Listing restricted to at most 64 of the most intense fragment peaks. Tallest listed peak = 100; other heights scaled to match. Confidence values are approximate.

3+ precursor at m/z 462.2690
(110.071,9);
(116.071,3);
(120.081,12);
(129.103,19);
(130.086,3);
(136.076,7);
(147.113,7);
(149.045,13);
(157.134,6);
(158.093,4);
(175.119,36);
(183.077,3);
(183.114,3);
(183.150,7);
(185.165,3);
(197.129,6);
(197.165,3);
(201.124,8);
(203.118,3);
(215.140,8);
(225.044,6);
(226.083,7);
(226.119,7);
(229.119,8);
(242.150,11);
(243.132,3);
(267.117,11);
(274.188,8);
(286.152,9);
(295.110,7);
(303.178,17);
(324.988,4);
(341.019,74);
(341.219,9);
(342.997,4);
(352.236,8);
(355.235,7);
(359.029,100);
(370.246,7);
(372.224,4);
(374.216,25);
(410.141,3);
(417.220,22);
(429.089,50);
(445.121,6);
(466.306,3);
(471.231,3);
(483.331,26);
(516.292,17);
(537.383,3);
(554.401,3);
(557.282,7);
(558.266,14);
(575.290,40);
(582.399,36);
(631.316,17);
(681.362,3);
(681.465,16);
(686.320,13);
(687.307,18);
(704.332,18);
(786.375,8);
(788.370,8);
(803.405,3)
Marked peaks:
| m/z | ion |
|---|---|
| 175.119 | y1 |
| 303.178 | y2 |
| 374.216 | y3 |
| 575.290 | y5 |
| 704.332 | y6 |
| 803.405 | y7 |
| 370.246 | b3 |
| 483.331 | b4 |
| 582.399 | b5 |
| 681.465 | b6 |
| 158.093 | y1-NH3 |
| 286.152 | y2-NH3 |
| 557.282 | y5-H2O |
| 558.266 | y5-NH3 |
| 686.320 | y6-H2O |
| 687.307 | y6-NH3 |
| 786.375 | y7-NH3 |
| 352.236 | b3-H2O |
| 466.306 | b4-NH3 |
| 554.401 | a5 |
| 341.219 | internal QLV |
| 355.235 | internal LQL |
Best hit: KLQLVVENSAQR
Reliability: 99%
PTMs: none | Molecular formula: C59H105N19O19 | Theoretical neutral mass: 1383.7834 Da | From protein: Coiled-coil domain-containing protein 22 (CCDC22, O60826) | Neutral mass: 1383.785 Da | Order taken from the database: K1-Q3, N8-S9

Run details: Sample source (organism): Homo sapiens. The data were collected using HCD fragmentation.